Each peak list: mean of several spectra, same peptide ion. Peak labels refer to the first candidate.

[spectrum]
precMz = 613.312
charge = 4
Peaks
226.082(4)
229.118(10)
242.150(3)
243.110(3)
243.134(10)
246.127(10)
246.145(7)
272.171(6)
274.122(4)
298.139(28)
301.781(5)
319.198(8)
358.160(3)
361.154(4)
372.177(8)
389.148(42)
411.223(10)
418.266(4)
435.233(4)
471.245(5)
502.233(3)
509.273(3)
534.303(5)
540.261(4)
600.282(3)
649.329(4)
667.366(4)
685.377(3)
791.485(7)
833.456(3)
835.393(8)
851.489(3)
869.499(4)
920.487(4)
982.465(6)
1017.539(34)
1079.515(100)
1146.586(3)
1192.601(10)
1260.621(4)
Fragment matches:
- 319.20: y3 +TAK
- 418.27: y4 +V
- 833.46: y8
- 920.49: y9 +S
- 1017.54: y10 +P
- 509.27: y10²⁺
- 1146.59: y11 +E
- 1260.62: y12 +N
- 243.13: b2 +IE
- 372.18: b3 +E
- 471.25: b4 +V
- 667.37: b6-H3PO4
- 851.49: b8-H3PO4
- 358.16: internal EEV
- 600.28: internal PSGMQV
Best match: IEEVLT[Phospho]LALQNEPSGMQVVTAK
P(correct): 99%
PTMs: phosphorylation on T6 | Formula: C103H177N26O38PS | Theoretical neutral mass: 2449.2175 Da | Share of listed intensity explained: 26% | Backbone bonds with an ion: 10 of 21 | Protein: Lon protease (lon, P0A9M0) | Protein positions: 763-784

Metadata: Species sampled: Escherichia coli. Fragmentation: HCD.